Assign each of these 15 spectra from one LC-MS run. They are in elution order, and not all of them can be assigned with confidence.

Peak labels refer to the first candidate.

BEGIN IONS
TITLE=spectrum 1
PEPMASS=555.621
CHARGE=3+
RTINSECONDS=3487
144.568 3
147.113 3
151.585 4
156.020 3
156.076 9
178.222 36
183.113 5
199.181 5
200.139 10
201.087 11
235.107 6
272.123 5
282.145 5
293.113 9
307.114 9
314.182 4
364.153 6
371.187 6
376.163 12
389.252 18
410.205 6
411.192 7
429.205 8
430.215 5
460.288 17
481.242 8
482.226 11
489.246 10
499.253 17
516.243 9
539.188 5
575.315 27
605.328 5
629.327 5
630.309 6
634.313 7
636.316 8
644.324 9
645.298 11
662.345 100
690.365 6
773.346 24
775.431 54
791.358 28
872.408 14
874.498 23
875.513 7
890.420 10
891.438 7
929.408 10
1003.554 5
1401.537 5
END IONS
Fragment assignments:
mz,ion
147.113,y1
389.252,y2
460.288,y3
575.315,y4
662.345,y5
775.431,y6
874.498,y7
1003.554,y8
499.253,b5
791.358,b7
890.420,b8
282.145,b3-NH3
410.205,b4-H2O
411.192,b4-NH3
481.242,b5-H2O
482.226,b5-NH3
773.346,b7-H2O
872.408,b8-H2O
200.139,a2
201.087,int. AE
235.107,int. AY
272.123,int. AEA
293.113,int. YE
314.182,int. AK(gg)
364.153,int. EAY
516.243,int. SDAK(gg)
Interpretation: QVAEAYEVLSDAK(gg)K (high, 85%) / QVAEAYEVLSDAKK(gg) (very low, 15%)
Theoretical neutral mass: 1663.8417 Da
Intensity explained: 68%
Observed mass: 1663.841 Da

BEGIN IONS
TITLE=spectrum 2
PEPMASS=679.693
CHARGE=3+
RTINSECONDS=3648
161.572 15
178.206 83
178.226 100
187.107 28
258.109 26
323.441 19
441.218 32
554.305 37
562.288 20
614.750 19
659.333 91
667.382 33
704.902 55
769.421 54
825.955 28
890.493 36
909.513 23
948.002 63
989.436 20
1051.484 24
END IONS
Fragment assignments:
mz,ion
441.218,y3
554.305,y4
667.382,y5
909.513,y7
704.902,y10^2+
769.421,y11^2+
825.955,y12^2+
890.493,y13^2+
948.002,y14^2+
258.109,b3
Interpretation: AADEIEK(gg)EKELLIHER (moderate, 80%) / AADEIEKEK(gg)ELLIHER (very low, 20%)
Organism: Homo sapiens
Observed mass: 2036.057 Da

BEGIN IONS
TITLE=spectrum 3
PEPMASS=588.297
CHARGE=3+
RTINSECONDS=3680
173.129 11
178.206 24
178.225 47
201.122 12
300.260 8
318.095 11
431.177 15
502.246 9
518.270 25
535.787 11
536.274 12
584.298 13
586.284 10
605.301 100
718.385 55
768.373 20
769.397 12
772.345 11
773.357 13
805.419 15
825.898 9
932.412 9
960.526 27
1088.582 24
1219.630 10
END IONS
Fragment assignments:
mz,ion
518.270,y4
605.301,y5
718.385,y6
960.526,y7
1088.582,y8
1219.630,y9
201.122,b2
431.177,b4
535.787,y8-H2O^2+
173.129,a2
318.095,int. SDD
502.246,int. MQK(gg)
Interpretation: ISDDLMQK(gg)ISTQNR (very high, 99%)
Theoretical neutral mass: 1761.8679 Da
Intensity explained: 61%
Organism: Homo sapiens
Observed mass: 1761.869 Da

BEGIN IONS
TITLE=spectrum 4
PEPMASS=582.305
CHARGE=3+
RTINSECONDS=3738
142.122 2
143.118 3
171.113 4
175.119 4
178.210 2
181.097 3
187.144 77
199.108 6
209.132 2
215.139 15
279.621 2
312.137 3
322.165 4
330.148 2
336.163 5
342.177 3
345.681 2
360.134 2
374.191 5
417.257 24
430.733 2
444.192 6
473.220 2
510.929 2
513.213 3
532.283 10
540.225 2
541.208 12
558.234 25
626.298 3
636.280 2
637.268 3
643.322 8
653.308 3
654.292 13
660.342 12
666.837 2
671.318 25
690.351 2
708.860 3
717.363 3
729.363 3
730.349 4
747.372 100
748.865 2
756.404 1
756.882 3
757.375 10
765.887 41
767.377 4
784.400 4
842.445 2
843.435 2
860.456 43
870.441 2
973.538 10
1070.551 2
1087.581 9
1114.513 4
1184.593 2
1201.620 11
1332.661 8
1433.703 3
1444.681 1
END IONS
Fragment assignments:
mz,ion
175.119,y1
417.257,y2
209.132,y2^2+
532.283,y3
660.342,y4
747.372,y5
374.191,y5^2+
860.456,y6
430.733,y6^2+
973.538,y7
1087.581,y8
1201.620,y9
1332.661,y10
666.837,y10^2+
1433.703,y11
717.363,y11^2+
765.887,y12^2+
510.929,y12^3+
215.139,b2
643.322,y4-NH3
322.165,y4-NH3^2+
729.363,y5-H2O
730.349,y5-NH3
842.445,y6-H2O
843.435,y6-NH3
1070.551,y8-NH3
1184.593,y9-NH3
756.882,y12-H2O^2+
757.375,y12-NH3^2+
187.144,a2
171.113,int. PT-CO
181.097,int. PT-H2O
199.108,int. PT
312.137,int. PTM-H2O
330.148,int. PTM
342.177,int. NNL
360.134,int. MNN
444.192,int. PTMN
473.220,int. MNNL
558.234,int. PTMNN
671.318,int. PTMNNL
Interpretation: TLPTMNNLISQDK(gg)R (very high, 99%)
Theoretical neutral mass: 1743.8938 Da
Intensity explained: 86%
Organism: Homo sapiens
Observed mass: 1743.893 Da

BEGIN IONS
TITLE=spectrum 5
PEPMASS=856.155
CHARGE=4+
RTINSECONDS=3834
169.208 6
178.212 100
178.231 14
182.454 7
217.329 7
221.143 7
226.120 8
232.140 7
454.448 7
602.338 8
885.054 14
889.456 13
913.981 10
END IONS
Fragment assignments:
mz,ion
232.140,y2
602.338,y4
889.456,y6
Interpretation: MPTFESEETKDTEAPTAPQNSQLTWK(gg)QGR (low, 60%)
Observed mass: 3420.591 Da

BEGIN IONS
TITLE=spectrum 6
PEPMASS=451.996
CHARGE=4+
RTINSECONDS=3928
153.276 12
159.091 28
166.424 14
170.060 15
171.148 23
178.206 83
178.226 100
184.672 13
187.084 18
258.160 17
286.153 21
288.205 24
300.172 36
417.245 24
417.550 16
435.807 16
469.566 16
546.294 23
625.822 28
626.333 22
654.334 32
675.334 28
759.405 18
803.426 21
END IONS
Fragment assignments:
mz,ion
288.205,y2
417.245,y3
546.294,y4
675.334,y5
803.426,y6
654.334,y9^2+
300.172,b2
159.091,imm(W)
Interpretation: LWVVK(gg)FDKEEEIR (moderate, 75%) / LWVVKFDK(gg)EEEIR (very low, 25%)
Organism: Homo sapiens
Observed mass: 1803.955 Da

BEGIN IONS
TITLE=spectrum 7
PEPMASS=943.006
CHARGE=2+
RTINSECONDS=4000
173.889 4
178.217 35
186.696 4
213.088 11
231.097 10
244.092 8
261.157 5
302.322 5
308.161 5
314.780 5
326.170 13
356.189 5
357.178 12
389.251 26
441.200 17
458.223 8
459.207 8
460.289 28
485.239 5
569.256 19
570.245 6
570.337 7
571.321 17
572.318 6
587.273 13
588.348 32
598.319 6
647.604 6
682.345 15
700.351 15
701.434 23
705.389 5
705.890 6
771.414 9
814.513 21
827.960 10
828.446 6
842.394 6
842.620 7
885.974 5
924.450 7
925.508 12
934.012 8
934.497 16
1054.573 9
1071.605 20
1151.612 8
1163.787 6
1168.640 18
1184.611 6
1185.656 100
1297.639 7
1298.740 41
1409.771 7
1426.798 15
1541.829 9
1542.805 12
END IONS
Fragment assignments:
mz,ion
389.251,y2
460.289,y3
588.348,y4
701.434,y5
814.513,y6
1071.605,y8
1185.656,y9
1298.740,y10
1426.798,y11
1541.829,y12
771.414,y12^2+
827.960,y13^2+
231.097,b2
459.207,b4
587.273,b5
700.351,b6
570.337,y4-H2O
571.321,y4-NH3
1054.573,y8-NH3
1168.640,y9-NH3
1409.771,y11-NH3
705.389,y11-NH3^2+
213.088,b2-H2O
326.170,b3-H2O
441.200,b4-H2O
569.256,b5-H2O
570.245,b5-NH3
682.345,b6-H2O
924.450,b8-H2O
934.012,p-H2O^2+
934.497,p-NH3^2+
244.092,int. DQ
356.189,int. QIN
357.178,int. LDQ
458.223,int. TLDQ
705.890,y11-NH3^2+ isotope
Interpretation: ETLDQINQELIQAK(gg)K (high, 90%) / ETLDQINQELIQAKK(gg) (very low, 10%)
Theoretical neutral mass: 1883.9953 Da
Intensity explained: 79%
Organism: Homo sapiens
Observed mass: 1883.997 Da

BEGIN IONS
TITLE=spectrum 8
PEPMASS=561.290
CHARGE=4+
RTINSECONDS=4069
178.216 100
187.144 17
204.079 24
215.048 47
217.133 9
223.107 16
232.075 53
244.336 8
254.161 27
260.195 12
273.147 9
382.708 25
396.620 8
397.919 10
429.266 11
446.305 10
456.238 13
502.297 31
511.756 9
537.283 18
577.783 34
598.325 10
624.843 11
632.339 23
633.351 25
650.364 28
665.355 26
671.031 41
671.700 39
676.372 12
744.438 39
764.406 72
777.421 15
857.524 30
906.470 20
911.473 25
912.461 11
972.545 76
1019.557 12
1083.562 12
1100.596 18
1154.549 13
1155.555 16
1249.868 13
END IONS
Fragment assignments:
mz,ion
260.195,y2
502.297,y4
744.438,y5
857.524,y6
429.266,y6^2+
972.545,y7
1100.596,y8
671.031,y16^3+
232.075,b2
1083.562,y8-NH3
204.079,a2
650.364,int. PRPEGL
Interpretation: AC(cam)PRPEGLNFQDLK(gg)NQLK (high, 90%)
Theoretical neutral mass: 2241.1324 Da
Intensity explained: 35%
Organism: Homo sapiens
Observed mass: 2241.131 Da

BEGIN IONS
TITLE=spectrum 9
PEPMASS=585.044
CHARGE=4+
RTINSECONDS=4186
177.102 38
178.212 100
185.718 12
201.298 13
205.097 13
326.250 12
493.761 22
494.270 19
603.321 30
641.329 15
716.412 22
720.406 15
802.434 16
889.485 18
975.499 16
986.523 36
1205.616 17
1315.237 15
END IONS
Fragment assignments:
mz,ion
802.434,y7
889.485,y8
986.523,y9
493.761,y9^2+
205.097,b2
177.102,a2
Interpretation: GFGDPFSGKDPFVPSSAAK(gg)PSK (low, 50%) / GFGDPFSGKDPFVPSSAAKPSK(gg) (very low, 10%)
Observed mass: 2336.147 Da

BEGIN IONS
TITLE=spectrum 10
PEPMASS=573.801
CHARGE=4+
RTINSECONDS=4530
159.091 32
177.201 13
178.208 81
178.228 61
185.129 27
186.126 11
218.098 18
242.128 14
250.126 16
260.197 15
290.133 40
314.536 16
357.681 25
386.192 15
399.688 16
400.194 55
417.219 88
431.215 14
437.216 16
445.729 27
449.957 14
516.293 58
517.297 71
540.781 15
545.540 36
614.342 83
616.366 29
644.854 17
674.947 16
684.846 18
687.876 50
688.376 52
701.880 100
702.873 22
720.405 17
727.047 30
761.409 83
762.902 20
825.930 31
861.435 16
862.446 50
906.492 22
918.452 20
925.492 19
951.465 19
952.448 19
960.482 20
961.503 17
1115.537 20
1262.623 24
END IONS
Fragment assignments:
mz,ion
260.197,y2
614.342,y10^2+
687.876,y11^2+
761.409,y12^2+
825.930,y13^2+
400.194,b3
386.192,b5^2+
918.452,b6
688.376,y11^2+ isotope
Interpretation: RQDK(gg)EFFGLRDYYSLIK (high, 90%)
Theoretical neutral mass: 2291.1699 Da
Intensity explained: 25%
Organism: Homo sapiens
Observed mass: 2291.175 Da

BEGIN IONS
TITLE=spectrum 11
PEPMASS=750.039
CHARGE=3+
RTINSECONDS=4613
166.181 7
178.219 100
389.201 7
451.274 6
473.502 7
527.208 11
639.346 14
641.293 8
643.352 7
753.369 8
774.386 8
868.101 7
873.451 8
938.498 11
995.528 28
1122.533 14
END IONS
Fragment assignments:
mz,ion
451.274,y3
639.346,y5
938.498,y7
995.528,y8
527.208,b4
753.369,b6
1122.533,b10
Interpretation: (pyro)-QMFHIITGPNMGGK(gg)STYIR (high, 90%)
Theoretical neutral mass: 2247.0929 Da
Intensity explained: 37%
Organism: Homo sapiens
Observed mass: 2247.095 Da

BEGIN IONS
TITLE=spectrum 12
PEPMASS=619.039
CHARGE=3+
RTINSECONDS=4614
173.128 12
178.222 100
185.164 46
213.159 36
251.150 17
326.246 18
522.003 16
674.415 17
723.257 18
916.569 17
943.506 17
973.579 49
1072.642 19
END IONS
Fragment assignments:
mz,ion
674.415,y6
916.569,y7
973.579,y8
1072.642,y9
213.159,b2
326.246,b3
185.164,a2
Interpretation: LVLLGESAVGK(gg)SSLVLR (high, 90%)
Theoretical neutral mass: 1854.0938 Da
Intensity explained: 53%
Observed mass: 1854.095 Da

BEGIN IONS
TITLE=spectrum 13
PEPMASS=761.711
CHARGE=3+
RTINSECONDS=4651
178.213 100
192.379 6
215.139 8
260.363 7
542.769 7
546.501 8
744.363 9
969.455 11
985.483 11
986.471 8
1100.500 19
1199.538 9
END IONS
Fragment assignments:
mz,ion
969.455,y8
1100.500,y9
1199.538,y10
985.483,b8
215.139,a2
Interpretation: ELVDK(gg)ATNVVMNYSEIESK (low, 60%)
Observed mass: 2282.111 Da

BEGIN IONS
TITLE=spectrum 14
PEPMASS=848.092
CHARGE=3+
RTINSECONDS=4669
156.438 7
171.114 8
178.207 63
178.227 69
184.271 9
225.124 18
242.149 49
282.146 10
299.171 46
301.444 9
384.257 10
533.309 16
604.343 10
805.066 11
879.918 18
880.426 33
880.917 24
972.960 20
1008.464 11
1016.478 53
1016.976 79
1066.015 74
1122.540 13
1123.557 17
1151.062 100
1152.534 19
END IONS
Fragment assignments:
mz,ion
1122.540,y19^2+
1151.062,y20^2+
242.149,b2
299.171,b3
1008.464,b9
972.960,b17^2+
225.124,b2-NH3
282.146,b3-NH3
Interpretation: QLGC(cam)PFSFAMFRFGQAVTRHGK (low, 55%)
Observed mass: 2541.254 Da

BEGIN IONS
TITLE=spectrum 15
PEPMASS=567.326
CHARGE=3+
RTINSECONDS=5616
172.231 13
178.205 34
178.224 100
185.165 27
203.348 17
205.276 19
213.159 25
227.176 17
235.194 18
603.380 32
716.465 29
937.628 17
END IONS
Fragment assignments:
mz,ion
603.380,y4
716.465,y5
213.159,b2
185.165,a2
Interpretation: VLEEVDWLITK(gg)LK (high, 85%) / VLEEVDWLITKLK(gg) (very low, 5%)
Theoretical neutral mass: 1698.9556 Da
Intensity explained: 32%
Organism: Homo sapiens
Observed mass: 1698.956 Da

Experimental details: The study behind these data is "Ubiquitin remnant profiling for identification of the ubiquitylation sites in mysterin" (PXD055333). Biological source: Homo sapiens. Conditions of this sample: strain: HEK293T; material: cells; genotype: mysterin ATPase mutant (K2426A/K2775A) overexpression; extract: K-ε-GG ubiquitin remnant peptide enrichment. The proteins had been digested by trypsin. Mass spectrometer Orbitrap Fusion Lumos, fragmentation HCD.